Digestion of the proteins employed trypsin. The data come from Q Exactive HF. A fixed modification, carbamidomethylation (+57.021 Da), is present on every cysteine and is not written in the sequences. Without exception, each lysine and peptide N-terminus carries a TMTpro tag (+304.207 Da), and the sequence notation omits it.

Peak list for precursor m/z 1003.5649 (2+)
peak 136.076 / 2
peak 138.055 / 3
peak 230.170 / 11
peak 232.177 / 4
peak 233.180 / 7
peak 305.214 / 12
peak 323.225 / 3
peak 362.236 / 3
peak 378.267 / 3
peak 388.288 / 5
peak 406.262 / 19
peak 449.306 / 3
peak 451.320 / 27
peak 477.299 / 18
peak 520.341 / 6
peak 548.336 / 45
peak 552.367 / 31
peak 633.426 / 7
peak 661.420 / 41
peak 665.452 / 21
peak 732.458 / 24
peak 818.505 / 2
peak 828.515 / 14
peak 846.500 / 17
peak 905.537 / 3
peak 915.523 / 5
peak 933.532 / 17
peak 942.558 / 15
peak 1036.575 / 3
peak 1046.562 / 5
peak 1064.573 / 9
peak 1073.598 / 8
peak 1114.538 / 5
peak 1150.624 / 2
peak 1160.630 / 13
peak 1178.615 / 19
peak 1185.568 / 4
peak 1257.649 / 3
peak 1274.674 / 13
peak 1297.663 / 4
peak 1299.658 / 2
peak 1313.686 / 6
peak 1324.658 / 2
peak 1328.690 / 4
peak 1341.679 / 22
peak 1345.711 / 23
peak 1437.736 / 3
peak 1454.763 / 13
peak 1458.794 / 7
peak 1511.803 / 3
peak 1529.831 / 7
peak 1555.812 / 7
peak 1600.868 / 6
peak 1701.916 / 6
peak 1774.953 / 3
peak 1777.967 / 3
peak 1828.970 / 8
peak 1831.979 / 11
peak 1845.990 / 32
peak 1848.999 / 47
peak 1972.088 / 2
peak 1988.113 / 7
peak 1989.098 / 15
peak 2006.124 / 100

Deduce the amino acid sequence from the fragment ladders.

The precursor is at m/z 1003.5649, its charge is 2+, and its neutral mass is 2005.115 Da.

Reading the y ions from the C-terminus, with water plus a proton (19.018) as the start:
y1 451.320: +432.302 = K(+304.21)
y2 552.367: +101.047 = T
y3 665.452: +113.085 = L/I
y4 828.515: +163.063 = Y
y5 942.558: +114.043 = N
y6 1073.598: +131.040 = M
y7 1160.630: +87.032 = S
y8 1274.674: +114.044 = N
y9 1345.711: +71.037 = A
y10 1458.794: +113.083 = L/I
y11 1529.831: +71.037 = A
y12 1600.868: +71.037 = A
Gap from the last y ion to MH+: 405.25 = T with the terminal +304.21

b ladder, read from the N-terminal end, beginning with a proton (1.007):
b1 406.262: +405.255 = T with the terminal +304.21
b2 477.299: +71.037 = A
b3 548.336: +71.037 = A
b4 661.420: +113.084 = L/I
b5 732.458: +71.038 = A
b6 846.500: +114.042 = N
b7 933.532: +87.032 = S
b8 1064.573: +131.041 = M
b9 1178.615: +114.042 = N
b10 1341.679: +163.064 = Y
b11 1454.763: +113.084 = L/I
b12 1555.812: +101.049 = T
The last b ion falls 432.30 short of MH+ minus water, which corresponds to K(+304.21)

TAAIANSMNYLTK is the matched peptide, and its calculated mass is 2005.116 Da. These steps cannot tell L from I.

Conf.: 99%
Marked peaks: 451.32 -> y1, 552.37 -> y2, 665.45 -> y3, 828.52 -> y4, 942.56 -> y5, 1073.60 -> y6, 1160.63 -> y7, 1274.67 -> y8, 1345.71 -> y9, 1458.79 -> y10, 1529.83 -> y11, 1600.87 -> y12, 406.26 -> b1, 477.30 -> b2, 548.34 -> b3, 661.42 -> b4, 732.46 -> b5, 846.50 -> b6, 933.53 -> b7, 1064.57 -> b8, 1178.62 -> b9, 1341.68 -> b10, 1454.76 -> b11, 1555.81 -> b12, 1257.65 -> y8-NH3, 1328.69 -> y9-NH3, 915.52 -> b7-H2O, 1046.56 -> b8-H2O, 1324.66 -> b10-NH3, 1437.74 -> b11-NH3, 378.27 -> a1, 449.31 -> a2, 520.34 -> a3, 633.43 -> a4, 818.51 -> a6, 905.54 -> a7, 1036.58 -> a8, 1150.62 -> a9, 1313.69 -> a10, 2006.12 -> precursor, 136.08 -> Y immonium, 305.21 -> cleaved tag